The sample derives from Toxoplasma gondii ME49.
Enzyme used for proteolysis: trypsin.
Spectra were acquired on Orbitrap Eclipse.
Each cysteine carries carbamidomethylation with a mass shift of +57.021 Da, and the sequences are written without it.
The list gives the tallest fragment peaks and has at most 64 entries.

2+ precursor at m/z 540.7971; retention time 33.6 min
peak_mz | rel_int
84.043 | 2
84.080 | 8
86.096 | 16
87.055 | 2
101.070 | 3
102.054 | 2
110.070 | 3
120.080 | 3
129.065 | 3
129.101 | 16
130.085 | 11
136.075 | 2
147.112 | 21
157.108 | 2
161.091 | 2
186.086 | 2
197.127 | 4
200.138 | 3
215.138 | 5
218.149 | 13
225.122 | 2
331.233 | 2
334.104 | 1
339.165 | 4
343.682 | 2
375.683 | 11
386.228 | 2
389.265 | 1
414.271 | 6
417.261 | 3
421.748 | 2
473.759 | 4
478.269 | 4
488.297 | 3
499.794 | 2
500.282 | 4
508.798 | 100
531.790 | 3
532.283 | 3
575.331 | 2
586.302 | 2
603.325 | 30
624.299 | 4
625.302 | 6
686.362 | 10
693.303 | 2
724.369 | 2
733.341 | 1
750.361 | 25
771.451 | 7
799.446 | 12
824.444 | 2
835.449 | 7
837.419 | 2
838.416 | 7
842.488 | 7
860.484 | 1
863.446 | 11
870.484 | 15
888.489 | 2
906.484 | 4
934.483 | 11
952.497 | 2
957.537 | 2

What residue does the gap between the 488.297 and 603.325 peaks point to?
Delta = 115.028; match: aspartate (D) (residue mass 115.027).

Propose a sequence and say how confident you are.
RLFADM(ox)LAK
Chance of being right: 0.99

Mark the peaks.
508.798 = p-CH4SO 2+ | 603.325 = b5 | 750.361 = b6 | 147.112 = y1 | 86.096 = L/I immonium | 129.101 = y1-H2O | 870.484 = b8-CH4SO | 218.149 = y2 | 799.446 = b7-CH4SO | 375.683 = b6 2+ | 130.085 = y1-NH3 | 863.446 = b7 | 934.483 = b8 | 686.362 = b6-CH4SO | 84.080 = K-NH3 immonium | 835.449 = a7 | 414.271 = y4-CH4SO | 906.484 = y8-H2O | 478.269 = y4 | 531.790 = p-H2O 2+ | 417.261 = b3 | 488.297 = b4 | 532.283 = p-NH3 2+ | 200.138 = y2-H2O | 120.080 = F immonium | 586.302 = b5-NH3 | 331.233 = y3 | 575.331 = a5 | 733.341 = b6-NH3 | 334.104 = internal ADM(ox) | 389.265 = a3 | 860.484 = y8-CH4SO

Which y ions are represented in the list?
y1, y2, y3 and y4.

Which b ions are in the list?
b3, b4, b5, b6, b7 and b8.

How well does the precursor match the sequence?
A theoretical m/z of 540.7972 puts the error at -0.1 ppm.

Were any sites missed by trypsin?
After R1; 1 in total.